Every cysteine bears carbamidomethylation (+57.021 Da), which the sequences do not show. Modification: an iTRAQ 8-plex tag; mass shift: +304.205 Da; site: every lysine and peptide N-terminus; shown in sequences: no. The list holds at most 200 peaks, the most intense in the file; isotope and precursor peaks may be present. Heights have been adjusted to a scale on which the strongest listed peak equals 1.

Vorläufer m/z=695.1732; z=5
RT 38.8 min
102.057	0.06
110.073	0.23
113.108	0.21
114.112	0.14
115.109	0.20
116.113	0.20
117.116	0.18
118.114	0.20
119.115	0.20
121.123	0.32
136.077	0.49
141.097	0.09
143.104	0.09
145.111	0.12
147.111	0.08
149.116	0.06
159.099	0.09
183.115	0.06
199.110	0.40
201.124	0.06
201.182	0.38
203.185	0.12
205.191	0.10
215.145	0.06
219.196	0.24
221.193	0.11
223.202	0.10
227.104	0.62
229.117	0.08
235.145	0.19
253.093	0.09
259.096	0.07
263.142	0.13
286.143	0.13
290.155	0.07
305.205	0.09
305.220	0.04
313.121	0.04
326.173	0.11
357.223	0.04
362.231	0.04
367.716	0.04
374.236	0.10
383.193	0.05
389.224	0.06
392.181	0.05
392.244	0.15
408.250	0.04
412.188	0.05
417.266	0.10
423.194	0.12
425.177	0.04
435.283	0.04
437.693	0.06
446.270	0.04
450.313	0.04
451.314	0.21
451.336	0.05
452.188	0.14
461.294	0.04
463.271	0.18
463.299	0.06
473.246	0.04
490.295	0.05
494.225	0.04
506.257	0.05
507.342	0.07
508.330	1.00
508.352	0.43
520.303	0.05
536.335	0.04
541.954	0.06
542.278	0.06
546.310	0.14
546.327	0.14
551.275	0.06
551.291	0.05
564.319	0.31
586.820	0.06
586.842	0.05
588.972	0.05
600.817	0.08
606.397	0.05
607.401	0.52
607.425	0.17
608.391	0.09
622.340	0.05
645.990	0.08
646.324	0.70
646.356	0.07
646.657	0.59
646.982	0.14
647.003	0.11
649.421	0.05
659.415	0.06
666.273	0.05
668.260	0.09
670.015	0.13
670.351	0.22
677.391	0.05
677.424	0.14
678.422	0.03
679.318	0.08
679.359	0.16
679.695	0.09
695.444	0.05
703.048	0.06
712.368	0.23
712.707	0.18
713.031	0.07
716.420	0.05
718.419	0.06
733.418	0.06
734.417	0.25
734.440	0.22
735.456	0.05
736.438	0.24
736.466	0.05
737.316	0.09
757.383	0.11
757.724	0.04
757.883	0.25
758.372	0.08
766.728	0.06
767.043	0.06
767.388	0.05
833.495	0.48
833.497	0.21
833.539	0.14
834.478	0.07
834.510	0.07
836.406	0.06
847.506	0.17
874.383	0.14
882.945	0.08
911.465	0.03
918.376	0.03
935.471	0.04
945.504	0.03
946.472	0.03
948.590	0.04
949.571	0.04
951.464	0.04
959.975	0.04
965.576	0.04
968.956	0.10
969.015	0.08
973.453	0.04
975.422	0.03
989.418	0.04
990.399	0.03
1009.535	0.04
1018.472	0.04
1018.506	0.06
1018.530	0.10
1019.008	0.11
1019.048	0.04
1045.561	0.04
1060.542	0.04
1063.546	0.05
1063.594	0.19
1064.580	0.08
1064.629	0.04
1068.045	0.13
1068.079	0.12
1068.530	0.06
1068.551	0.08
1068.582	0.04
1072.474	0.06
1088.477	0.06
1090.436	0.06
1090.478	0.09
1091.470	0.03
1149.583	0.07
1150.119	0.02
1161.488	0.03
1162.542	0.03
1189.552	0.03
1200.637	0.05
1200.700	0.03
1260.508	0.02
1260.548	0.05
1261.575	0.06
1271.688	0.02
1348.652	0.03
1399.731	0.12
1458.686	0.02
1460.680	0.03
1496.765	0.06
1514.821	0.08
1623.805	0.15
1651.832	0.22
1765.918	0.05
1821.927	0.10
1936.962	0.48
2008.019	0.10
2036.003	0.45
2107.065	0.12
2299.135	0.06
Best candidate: SATIGITDHAQDHLGDVVYVELPEVGK
P(correct): 99%
PTMs: only the fixed ones
Elemental formula: C140[13C]14H247N39[15N]2O49
Error: -6.1 ppm
Protein: Glycine cleavage system H protein (Ahy_A04g020187, A0A445DHE6)
Location: 46-72
Protein's organism: Arachis hypogaea
Fragment assignments: 508.330 is y2, 646.324 is b16^3, 646.657 is b16^3 M+1, 607.401 is y3, 136.077 is immonium Y, 1936.962 is b16, 2036.003 is b17, 121.123 is tag reporter, 564.319 is b3, 757.883 is b12^2, 736.438 is y4, 110.073 is immonium H, 712.368 is b18^3, 734.440 is b5, 1651.832 is b13, 113.108 is tag reporter, 833.497 is y5, 451.314 is y1, 118.114 is tag reporter, 119.115 is tag reporter, 115.109 is tag reporter, 116.113 is tag reporter, 1063.594 is b8, 712.707 is b18^3 M+1, 463.271 is b2, 117.116 is tag reporter, 847.506 is b6, 679.359 is b17^3, 392.244 is b1, 114.112 is tag reporter, 452.188 is internal-DHAQ, 677.424 is b4, 546.327 is b3-H2O, 1068.045 is b18^2, 423.194 is internal-DHLG, 1399.731 is b11, 2008.019 is a17, 1018.530 is b17^2, 1821.927 is b15, 679.695 is b17^3 M+1, 253.093 is internal-DH, 1068.551 is b18^2 M+1, 229.117 is internal-VE, 600.817 is b9^2, 882.945 is b14^2, 1149.583 is b19^2, 766.728 is b19^3, 659.415 is b4-H2O, 1496.765 is b12-H2O, 201.124 is internal-VE-CO, 551.275 is b13^3, 1200.637 is b9, 383.193 is internal-PEVG, 716.420 is b5-H2O, 392.181 is internal-YVE, 588.972 is b14^3, 536.335 is a3, 959.975 is b16-H2O^2, 1045.561 is b8-H2O, 435.283 is a2, 408.250 is y5-H2O^2, 425.177 is internal-TDHA, 911.465 is b15^2, 678.422 is b4 M+1, 1271.688 is b10

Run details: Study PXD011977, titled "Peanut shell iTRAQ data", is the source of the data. The biological material was derived from Arachis hypogaea. Recorded for this sample: run type: fraction series; material: shell; extract: high-pH reversed-phase peptide fraction; itraq channels: mixed treatment conditions. Enzymatic digestion was performed using trypsin. The measurements were made on TripleTOF 5600.